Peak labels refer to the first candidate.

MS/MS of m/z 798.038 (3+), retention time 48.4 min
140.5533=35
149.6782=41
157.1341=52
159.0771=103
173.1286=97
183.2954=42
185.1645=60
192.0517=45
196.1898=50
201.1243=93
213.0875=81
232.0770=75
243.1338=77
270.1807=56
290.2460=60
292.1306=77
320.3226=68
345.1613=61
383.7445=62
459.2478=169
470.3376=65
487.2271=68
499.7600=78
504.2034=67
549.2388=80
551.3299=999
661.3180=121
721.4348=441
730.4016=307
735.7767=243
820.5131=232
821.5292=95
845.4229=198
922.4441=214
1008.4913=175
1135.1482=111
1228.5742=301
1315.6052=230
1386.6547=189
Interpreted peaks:
| m/z | ion |
|---|---|
| 459.25 | y3 |
| 730.40 | y6 |
| 845.42 | y7 |
| 1008.49 | y8 |
| 1228.57 | y10 |
| 1315.61 | y11 |
| 1386.65 | y12 |
| 922.44 | y16++ |
| 159.08 | b2 |
| 549.24 | b5 |
| 345.16 | int(ALC[Carbamidomethyl]) |
Call: SAENFLALC[Carbamidomethyl]ASGYYDGTIFHR, probability 90%
Modifications: carbamidomethylation on C9 | Monoisotopic mass: 2391.0954 Da | Intensity explained: 36% | Bond coverage: 9 of 20 | Protein: Peptidyl-prolyl cis-trans isomerase CYP18-1 (CYP18-1, Q9LPC7) | Protein positions: 24-44 | Observed mass: 2391.092 Da

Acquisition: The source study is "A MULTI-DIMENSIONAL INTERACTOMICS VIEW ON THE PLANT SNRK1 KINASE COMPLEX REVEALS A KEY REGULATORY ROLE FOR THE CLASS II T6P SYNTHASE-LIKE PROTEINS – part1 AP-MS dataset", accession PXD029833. Derived from Arabidopsis thaliana. Cleaved with trypsin.